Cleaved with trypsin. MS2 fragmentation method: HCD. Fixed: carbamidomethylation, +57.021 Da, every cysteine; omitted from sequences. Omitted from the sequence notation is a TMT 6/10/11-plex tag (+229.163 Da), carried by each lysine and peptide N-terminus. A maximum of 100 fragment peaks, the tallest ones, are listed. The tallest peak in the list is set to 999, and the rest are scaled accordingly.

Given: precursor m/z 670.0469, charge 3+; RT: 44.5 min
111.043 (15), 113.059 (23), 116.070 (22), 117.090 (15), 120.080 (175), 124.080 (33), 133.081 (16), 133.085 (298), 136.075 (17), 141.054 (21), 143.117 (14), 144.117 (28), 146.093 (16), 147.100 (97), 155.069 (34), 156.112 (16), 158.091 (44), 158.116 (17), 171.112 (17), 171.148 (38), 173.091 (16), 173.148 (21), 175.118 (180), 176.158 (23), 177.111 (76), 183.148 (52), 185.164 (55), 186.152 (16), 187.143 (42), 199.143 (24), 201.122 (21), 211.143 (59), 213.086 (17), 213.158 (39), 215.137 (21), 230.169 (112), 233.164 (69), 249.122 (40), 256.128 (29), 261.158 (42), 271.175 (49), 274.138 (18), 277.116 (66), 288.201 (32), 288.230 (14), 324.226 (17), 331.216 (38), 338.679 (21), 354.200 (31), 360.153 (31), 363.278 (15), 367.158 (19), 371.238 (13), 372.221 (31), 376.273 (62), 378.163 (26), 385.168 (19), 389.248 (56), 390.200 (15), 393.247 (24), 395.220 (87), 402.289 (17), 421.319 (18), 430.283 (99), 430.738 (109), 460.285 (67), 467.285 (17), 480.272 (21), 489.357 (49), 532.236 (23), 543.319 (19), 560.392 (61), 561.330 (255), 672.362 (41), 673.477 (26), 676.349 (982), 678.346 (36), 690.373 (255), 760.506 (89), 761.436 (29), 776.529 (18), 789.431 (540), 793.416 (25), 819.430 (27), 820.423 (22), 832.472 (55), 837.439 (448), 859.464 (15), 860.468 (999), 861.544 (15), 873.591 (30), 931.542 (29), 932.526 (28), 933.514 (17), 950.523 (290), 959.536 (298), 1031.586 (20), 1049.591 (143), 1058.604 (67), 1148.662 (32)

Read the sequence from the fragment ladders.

For the precursor at m/z 670.0469 in charge state 3+, the neutral mass is 2007.119 Da.

y series, C-terminal residue first, counted from water plus a proton (19.018):
y1 175.118: +156.100 = R
y2 288.201: +113.083 = L/I
y3 389.248: +101.047 = T
y4 460.285: +71.037 = A
y6 690.373: +230.088 = tentatively E + T, order unknown
y7 837.439: +147.066 = F
y8 950.523: +113.084 = L/I
y9 1049.591: +99.068 = V
y10 1148.662: +99.071 = V
Last y ion to whole peptide (MH+): 859.46 = an open gap

Stepping through the b ions from the N-terminus, beginning from a proton (1.007):
b1 331.216: +330.209 = T with the terminal +229.16
b2 430.283: +99.067 = V
b4 676.349: +246.066 = tentatively D + M, order unknown
b5 789.431: +113.082 = L/I
b6 860.468: +71.037 = A
b7 959.536: +99.068 = V
b8 1058.604: +99.068 = V

The steps fix TV[246.066]LAVVLF[230.088]ATLR, where a mass stands for residues that they leave open. L = Leu or Ile.

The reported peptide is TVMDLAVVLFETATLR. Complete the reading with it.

Gap 246.066 -> MD (246.067)
Gap 230.088 -> ET (230.090)
Calculated mass 2007.128 Da; observed 2007.119 Da.

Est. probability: 0.99
Peak assignments:
mz,ion
175.118,y(1)
288.201,y(2)
389.248,y(3)
460.285,y(4)
690.373,y(6)
837.439,y(7)
950.523,y(8)
1049.591,y(9)
1148.662,y(10)
331.216,b(1)
430.283,b(2)
676.349,b(4)
789.431,b(5)
860.468,b(6)
959.536,b(7)
1058.604,b(8)
158.091,y(1)-17
271.175,y(2)-17
371.238,y(3)-18
372.221,y(3)-17
672.362,y(6)-18
819.430,y(7)-18
1031.586,y(9)-18
402.289,a(2)
761.436,a(5)
832.472,a(6)
931.542,a(7)
143.117,int(AV-28)
171.112,int(AV)
171.148,int(VV-28)
173.091,int(TA)
185.164,int(VL-28)
187.143,int(TL-28)
199.143,int(VV)
213.158,int(VL)
215.137,int(TL)
233.164,int(LF-28)
249.122,int(FE-28)
256.128,int(TAT-18)
261.158,int(LF)
274.138,int(TAT)
277.116,int(FE)
360.153,int(MDL)
378.163,int(FET)
390.200,int(LFE)
120.080,imm(F)
230.169,intact tag